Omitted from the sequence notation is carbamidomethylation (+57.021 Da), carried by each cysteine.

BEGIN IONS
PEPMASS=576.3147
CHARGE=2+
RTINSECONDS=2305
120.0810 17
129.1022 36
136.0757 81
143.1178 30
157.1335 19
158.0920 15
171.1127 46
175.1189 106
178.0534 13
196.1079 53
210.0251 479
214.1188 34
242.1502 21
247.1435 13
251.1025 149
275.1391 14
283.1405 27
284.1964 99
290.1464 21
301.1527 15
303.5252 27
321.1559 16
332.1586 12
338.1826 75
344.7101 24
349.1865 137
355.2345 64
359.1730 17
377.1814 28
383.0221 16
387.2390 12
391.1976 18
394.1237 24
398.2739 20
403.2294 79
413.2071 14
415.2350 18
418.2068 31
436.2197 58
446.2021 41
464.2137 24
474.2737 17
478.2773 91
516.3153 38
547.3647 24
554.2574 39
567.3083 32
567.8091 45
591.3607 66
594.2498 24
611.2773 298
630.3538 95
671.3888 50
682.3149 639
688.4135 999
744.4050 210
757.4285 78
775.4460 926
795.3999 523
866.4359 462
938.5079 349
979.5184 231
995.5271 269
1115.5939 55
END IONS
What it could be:
1) RVLRYSSDR - 0.75
Precursor neutral mass: 1150.615 Da
Assigned peaks: 175.12 = y_1, 290.15 = y_2, 377.18 = y_3, 464.21 = y_4, 995.53 = y_8, 688.41 = b_5, 344.71 = b_5++, 775.45 = b_6, 158.09 = y_1-NH3, 359.17 = y_3-H2O, 446.20 = y_4-H2O, 671.39 = b_5-NH3, 567.31 = precursor-H2O++, 567.81 = precursor-NH3++, 136.08 = immonium Y

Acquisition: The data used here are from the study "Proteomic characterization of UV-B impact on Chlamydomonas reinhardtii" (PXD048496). The biological source of the sample is Chlamydomonas reinhardtii. Conditions of this sample: material: cells, membrane-enriched pellet; treatment: control (UV-B blocked); time: 16 h; medium: High Salt Medium. Proteins were proteolysed with trypsin. The instrument was Q Exactive HF.